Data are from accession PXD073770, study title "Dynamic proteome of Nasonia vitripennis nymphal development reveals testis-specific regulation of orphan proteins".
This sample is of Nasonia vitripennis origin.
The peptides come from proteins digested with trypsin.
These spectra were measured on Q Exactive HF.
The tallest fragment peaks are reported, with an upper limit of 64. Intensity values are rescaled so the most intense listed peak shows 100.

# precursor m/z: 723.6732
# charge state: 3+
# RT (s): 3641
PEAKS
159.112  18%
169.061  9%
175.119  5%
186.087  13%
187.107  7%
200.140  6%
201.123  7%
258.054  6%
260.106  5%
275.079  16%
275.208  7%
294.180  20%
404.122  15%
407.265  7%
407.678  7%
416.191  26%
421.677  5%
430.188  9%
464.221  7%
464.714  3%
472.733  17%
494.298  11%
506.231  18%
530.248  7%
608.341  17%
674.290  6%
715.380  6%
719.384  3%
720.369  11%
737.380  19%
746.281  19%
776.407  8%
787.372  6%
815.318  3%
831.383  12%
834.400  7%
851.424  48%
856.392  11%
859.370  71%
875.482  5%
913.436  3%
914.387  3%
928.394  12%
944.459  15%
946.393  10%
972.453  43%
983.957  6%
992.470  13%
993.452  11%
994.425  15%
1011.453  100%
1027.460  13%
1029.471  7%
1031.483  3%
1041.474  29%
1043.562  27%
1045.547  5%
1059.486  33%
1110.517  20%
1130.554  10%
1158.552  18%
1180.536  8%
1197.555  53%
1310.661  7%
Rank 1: GQC(+57.02)DRELISVC(+57.02)NENSLFK, probability 99%
Mods: carbamidomethylation on C3 and carbamidomethylation on C11 | Molecular formula: C89H145N27O32S2 | Calculated monoisotopic mass: 2167.9990 Da | Explained intensity: 75% | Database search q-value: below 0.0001 | From protein: Clathrin heavy chain (100114717, A0A7M7LK07) | Location: 924-941 | Protein's organism: Nasonia vitripennis | Order not shown by the fragments: G1-Q2, C3-E6, F17-K18
Assigned peaks: int SV-CO 159.11 | b2-NH3 169.06 | b2 186.09 | int SV 187.11 | int IS 201.12 | int VC(+57.02) 260.11 | int C(+57.02)N 275.08 | y2 294.18 | int QC(+57.02)D 404.12 | y3 407.27 | b7-NH3++ 421.68 | b7++ 430.19 | y4 494.30 | y8++ 506.23 | b9++ 530.25 | y5 608.34 | y6 737.38 | b6 746.28 | y7-NH3 834.40 | y7 851.42 | b7 859.37 | a8 944.46 | b8 972.45 | y16-NH3++ 983.96 | y16++ 992.47 | y8-H2O 993.45 | y8-NH3 994.43 | y8 1011.45 | b9-H2O 1041.47 | b9 1059.49 | y9 1110.52 | a10 1130.55 | b10 1158.55 | y10-NH3 1180.54 | y10 1197.56